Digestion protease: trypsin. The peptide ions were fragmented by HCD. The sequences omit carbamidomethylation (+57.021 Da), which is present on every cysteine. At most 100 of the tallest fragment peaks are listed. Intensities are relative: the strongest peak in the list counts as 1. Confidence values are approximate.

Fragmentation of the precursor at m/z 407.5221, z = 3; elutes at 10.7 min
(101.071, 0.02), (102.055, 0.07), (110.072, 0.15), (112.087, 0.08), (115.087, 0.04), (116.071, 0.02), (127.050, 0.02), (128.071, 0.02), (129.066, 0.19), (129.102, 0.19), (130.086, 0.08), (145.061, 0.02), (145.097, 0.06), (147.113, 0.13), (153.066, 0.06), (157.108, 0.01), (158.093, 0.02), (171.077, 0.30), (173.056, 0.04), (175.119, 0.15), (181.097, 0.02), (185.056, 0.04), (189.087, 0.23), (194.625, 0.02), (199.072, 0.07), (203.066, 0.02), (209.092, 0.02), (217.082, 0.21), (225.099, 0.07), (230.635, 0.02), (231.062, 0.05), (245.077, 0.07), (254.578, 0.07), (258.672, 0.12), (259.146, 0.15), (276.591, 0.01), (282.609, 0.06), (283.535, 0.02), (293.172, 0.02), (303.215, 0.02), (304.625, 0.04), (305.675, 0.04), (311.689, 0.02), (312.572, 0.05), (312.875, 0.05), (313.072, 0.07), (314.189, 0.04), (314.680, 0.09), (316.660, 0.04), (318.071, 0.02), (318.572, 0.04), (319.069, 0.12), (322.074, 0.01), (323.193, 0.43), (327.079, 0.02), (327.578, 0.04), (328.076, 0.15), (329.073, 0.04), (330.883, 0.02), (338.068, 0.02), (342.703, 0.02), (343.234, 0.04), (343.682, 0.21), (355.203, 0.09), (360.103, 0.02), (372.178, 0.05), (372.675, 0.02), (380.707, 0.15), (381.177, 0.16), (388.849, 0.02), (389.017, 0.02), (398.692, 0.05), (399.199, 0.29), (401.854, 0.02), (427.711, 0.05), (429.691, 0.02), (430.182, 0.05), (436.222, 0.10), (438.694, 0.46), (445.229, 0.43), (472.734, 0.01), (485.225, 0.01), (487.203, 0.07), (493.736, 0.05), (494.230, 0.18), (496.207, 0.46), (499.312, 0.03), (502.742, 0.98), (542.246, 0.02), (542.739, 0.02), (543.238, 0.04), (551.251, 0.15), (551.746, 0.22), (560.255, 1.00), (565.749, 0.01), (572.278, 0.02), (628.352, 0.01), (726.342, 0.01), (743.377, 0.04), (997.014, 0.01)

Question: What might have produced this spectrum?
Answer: TDDEDEGRRK
Confidence: 0.99

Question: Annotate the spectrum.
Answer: imm(E) (102.06), imm(R-NH3) (112.09), y1-H2O (129.10), y1-NH3 (130.09), y1 (147.11), a2 (189.09), b2-H2O (199.07), int. DD-CO (203.07), b2 (217.08), int. DD (231.06), int. DE (245.08), y4 2+ (258.67), y2 (303.22), y5-H2O 2+ (314.19), y5-NH3 2+ (314.68), y5 2+ (323.19), int. DDE (360.10), y6 2+ (380.71), y7-H2O 2+ (436.22), y7 2+ (445.23), y8-H2O 2+ (493.74), y8-NH3 2+ (494.23), y4-NH3 (499.31), y8 2+ (502.74), y9-H2O 2+ (551.25), y9-NH3 2+ (551.75), y9 2+ (560.26), y5-NH3 (628.35), y6-NH3 (743.38)

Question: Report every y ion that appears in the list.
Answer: y1, y2, y4, y5, y6, y7, y8 and y9.